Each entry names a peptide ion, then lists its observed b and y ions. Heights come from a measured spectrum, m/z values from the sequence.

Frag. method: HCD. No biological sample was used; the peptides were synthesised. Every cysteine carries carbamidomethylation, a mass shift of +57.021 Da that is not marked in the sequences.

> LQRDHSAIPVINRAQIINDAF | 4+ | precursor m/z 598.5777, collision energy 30
166.086;1000 (y1)
237.123;90 (y2)
325.672;30 (b5++)
369.188;130 (b6++)
404.707;630 (b7++)
461.249;860 (b8++)
509.775;100 (b9++)
513.278;30 (b4)
524.630;10 (b14+++)
559.309;110 (b10++)
567.317;210 (b15+++)
605.011;170 (b16+++)
615.851;30 (b11++)
642.706;20 (b17+++)
650.337;30 (b5)
680.720;10 (b18+++)
719.063;70 (b19+++)
737.369;20 (b6)
750.923;30 (b13++)
786.442;20 (b14++)
808.406;120 (b7)
850.471;210 (b15++)
907.013;260 (b16++)
921.490;430 (b8)
963.555;90 (b17++)
1078.090;90 (b19++)

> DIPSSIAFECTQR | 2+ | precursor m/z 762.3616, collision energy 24
229.118;30 (b2)
404.225;10 (y3)
564.256;30 (y4)
648.306;1000 (y11++)
684.356;10 (b7)
693.298;60 (y5)
840.367;120 (y6)
911.404;190 (y7)
1024.488;40 (y8)
1111.520;50 (y9)
1198.552;30 (y10)
1295.605;70 (y11)

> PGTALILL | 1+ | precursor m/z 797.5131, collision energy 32
155.081;60 (b2)
245.186;70 (y2)
256.129;170 (b3)
327.166;420 (b4)
440.250;1000 (b5)
553.334;710 (b6)
666.419;310 (b7)

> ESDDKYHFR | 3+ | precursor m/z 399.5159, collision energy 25
175.119;130 (y1)
217.082;20 (b2)
230.127;260 (y3++)
311.658;200 (y4++)
322.187;730 (y2)
375.706;710 (y5++)
433.219;1000 (y6++)
459.246;570 (y3)
490.733;930 (y7++)
511.714;40 (b8++)
534.249;690 (y8++)
622.310;450 (y4)
750.405;30 (y5)
865.432;20 (y6)

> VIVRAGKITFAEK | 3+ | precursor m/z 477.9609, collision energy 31
147.113;240 (y1)
213.160;120 (b2)
298.158;10 (y5++)
347.193;80 (y3)
354.700;20 (y6++)
362.745;20 (b7++)
418.747;20 (y7++)
419.287;100 (b8++)
468.329;10 (b4)
469.811;20 (b9++)
494.261;120 (y4)
560.827;50 (y10++)
595.309;300 (y5)
610.362;1000 (y11++)
643.385;20 (b12++)
666.904;590 (y12++)
708.393;80 (y6)
724.483;200 (b7)
837.567;10 (b8)

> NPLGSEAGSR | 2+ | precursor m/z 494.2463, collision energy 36
175.119;50 (y1)
212.103;70 (b2)
262.151;40 (y2)
319.172;90 (y3)
325.187;70 (b3)
390.210;230 (y4)
437.225;40 (y9++)
519.252;120 (y5)
606.284;140 (y6)
663.306;1000 (y7)
776.390;280 (y8)
873.442;20 (y9)

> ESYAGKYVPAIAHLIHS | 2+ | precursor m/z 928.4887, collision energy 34
217.082;230 (b2)
243.109;1000 (y2)
356.193;300 (y3)
380.145;350 (b3)
451.182;160 (b4)
469.277;170 (y4)
479.777;30 (y9++)
498.245;20 (b9++)
508.204;90 (b5)
533.764;30 (b10++)
590.306;60 (b11++)
606.336;300 (y5)
625.824;50 (b12++)
636.299;160 (b6)
677.373;220 (y6)
694.354;360 (b13++)
750.896;160 (b14++)
790.457;70 (y7)
799.362;390 (b7)
807.438;50 (b15++)
861.494;60 (y8)
875.967;20 (b16++)
898.430;310 (b8)
958.547;850 (y9)
1057.615;190 (y10)
1066.520;90 (b10)
1179.604;60 (b11)
1220.679;240 (y11)
1250.642;310 (b12)
1348.774;40 (y12)
1387.700;70 (b13)
1405.795;130 (y13)
1476.832;30 (y14)
1500.785;90 (b14)
1613.869;60 (b15)

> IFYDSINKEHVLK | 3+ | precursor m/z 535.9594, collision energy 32
147.113;290 (y1)
260.197;240 (y2)
261.160;210 (b2)
359.265;60 (y3)
434.256;50 (y7++)
496.324;70 (y4)
534.314;350 (y9++)
591.828;250 (y10++)
625.367;70 (y5)
673.359;1000 (y11++)
746.893;870 (y12++)
753.462;70 (y6)
867.505;200 (y7)
1067.621;70 (y9)
1182.648;110 (y10)

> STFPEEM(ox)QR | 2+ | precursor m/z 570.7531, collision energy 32
175.119;30 (y1)
189.087;110 (b2)
303.178;20 (y2)
403.179;1000 (y6++)
450.213;40 (y3)
476.713;240 (y7++)
579.255;130 (y4)
708.298;200 (y5)
805.351;870 (y6)
952.419;100 (y7)

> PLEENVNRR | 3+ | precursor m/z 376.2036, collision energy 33
175.119;290 (y1)
211.144;40 (b2)
272.669;30 (y4++)
329.691;200 (y5++)
340.187;20 (b3)
394.212;270 (y6++)
445.263;20 (y3)
458.733;580 (y7++)
515.275;1000 (y8++)
544.331;20 (y4)
658.374;20 (y5)
787.417;30 (y6)
916.460;20 (y7)

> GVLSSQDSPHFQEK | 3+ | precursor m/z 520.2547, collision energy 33
147.113;180 (y1)
157.097;530 (b2)
270.181;140 (b3)
276.155;140 (y2)
344.674;70 (y5++)
357.213;30 (b4)
393.201;80 (y6++)
404.214;150 (y3)
436.717;90 (y7++)
494.230;100 (y8++)
551.282;340 (y4)
558.259;180 (y9++)
601.775;750 (y10++)
645.291;1000 (y11++)
688.341;190 (y5)
701.833;360 (y12++)
785.394;620 (y6)
872.426;390 (y7)
987.453;560 (y8)
1115.512;90 (y9)
1202.544;110 (y10)
1289.576;60 (y11)

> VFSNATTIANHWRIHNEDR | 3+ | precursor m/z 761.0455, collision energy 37
175.119;1000 (y1)
247.144;470 (b2)
290.146;380 (y2)
670.290;210 (y5)
688.832;170 (y10++)
724.351;260 (y11++)
780.893;190 (y12++)
783.374;150 (y6)
831.416;310 (y13++)
881.940;460 (y14++)
917.459;300 (y15++)
974.480;380 (y16++)
1017.996;560 (y17++)
1091.531;120 (y18++)